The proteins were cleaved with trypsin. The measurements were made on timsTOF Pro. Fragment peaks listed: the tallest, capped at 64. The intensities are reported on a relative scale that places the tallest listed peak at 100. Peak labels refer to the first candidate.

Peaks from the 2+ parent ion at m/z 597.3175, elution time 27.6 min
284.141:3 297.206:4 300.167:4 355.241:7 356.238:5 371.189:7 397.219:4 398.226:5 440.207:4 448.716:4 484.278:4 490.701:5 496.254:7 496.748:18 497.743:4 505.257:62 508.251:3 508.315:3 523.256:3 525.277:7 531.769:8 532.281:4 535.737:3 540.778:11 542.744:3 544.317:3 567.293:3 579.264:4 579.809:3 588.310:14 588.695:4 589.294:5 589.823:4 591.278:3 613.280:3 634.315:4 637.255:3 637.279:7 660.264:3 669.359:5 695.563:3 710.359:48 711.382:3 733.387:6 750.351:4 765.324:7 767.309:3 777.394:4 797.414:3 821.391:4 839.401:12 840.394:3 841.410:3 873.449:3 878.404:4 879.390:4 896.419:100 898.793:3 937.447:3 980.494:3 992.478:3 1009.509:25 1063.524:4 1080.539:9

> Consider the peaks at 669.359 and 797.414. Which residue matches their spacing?
The match is glutamine (Q): gap 128.055, residue mass 128.059.

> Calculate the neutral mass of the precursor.
A neutral mass of 1192.620 Da follows from (m/z − 1.00728) × 2.

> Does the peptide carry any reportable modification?
The answer is no.

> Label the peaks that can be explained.
397.219 [y(3)], 525.277 [y(4)], 710.359 [y(6)], 839.401 [y(7)], 896.419 [y(8)], 448.716 [y(8)²⁺], 1009.509 [y(9)], 505.257 [y(9)²⁺], 1080.539 [y(10)], 540.778 [y(10)²⁺], 355.241 [b(4)], 484.278 [b(5)], 669.359 [b(7)], 797.414 [b(8)], 531.769 [b(10)²⁺], 508.251 [y(4)-NH3], 821.391 [y(7)-H2O], 878.404 [y(8)-H2O], 879.390 [y(8)-NH3], 440.207 [y(8)-NH3²⁺], 992.478 [y(9)-NH3], 496.254 [y(9)-H2O²⁺], 496.748 [y(9)-NH3²⁺], 1063.524 [y(10)-NH3], 523.256 [b(10)-NH3²⁺], 588.310 [prec-H2O²⁺]

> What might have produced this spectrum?
LAIGEGQQHQL
Confidence: 99%

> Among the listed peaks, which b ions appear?
b4, b5, b7, b8 and b10.

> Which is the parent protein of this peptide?
Fibrinogen gamma-B chain (FGG, P12799), residues 417 to 427.